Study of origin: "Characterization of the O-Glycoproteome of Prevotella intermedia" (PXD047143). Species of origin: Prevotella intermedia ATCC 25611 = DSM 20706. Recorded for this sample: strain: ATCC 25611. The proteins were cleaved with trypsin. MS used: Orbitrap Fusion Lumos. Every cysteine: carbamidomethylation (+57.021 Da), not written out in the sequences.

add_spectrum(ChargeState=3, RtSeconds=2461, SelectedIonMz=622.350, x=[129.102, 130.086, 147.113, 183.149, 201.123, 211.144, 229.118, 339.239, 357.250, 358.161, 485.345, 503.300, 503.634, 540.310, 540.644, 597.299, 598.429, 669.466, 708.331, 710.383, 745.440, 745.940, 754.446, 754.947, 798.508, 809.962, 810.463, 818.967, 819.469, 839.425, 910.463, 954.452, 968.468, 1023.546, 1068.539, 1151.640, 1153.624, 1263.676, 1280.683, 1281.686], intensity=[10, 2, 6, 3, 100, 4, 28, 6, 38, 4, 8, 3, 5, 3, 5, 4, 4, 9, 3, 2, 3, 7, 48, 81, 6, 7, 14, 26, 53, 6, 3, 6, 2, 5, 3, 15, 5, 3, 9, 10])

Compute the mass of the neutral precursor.
Neutral mass = 3 × (m/z − 1.00728) = 1864.028 Da.

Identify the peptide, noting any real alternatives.
- DIEPVRDELEAIKPLK (99%)

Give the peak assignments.
m/z 129.102: y1-H2O
m/z 130.086: y1-NH3
m/z 147.113: y1
m/z 183.149: internal-PL-CO
m/z 201.123: a2
m/z 211.144: internal-PL
m/z 229.118: b2
m/z 339.239: y3-H2O
m/z 357.250: y3
m/z 358.161: b3
m/z 485.345: y4
m/z 503.300: y13³⁺
m/z 503.634: y13³⁺ M+1
m/z 597.299: internal-PVRDE
m/z 598.429: y5
m/z 669.466: y6
m/z 710.383: b6
m/z 745.440: y13-H2O²⁺
m/z 754.446: y13²⁺
m/z 754.947: y13²⁺ M+1
m/z 798.508: y7
m/z 809.962: y14-H2O²⁺
m/z 810.463: y14-H2O²⁺ M+1
m/z 818.967: y14²⁺
m/z 954.452: b8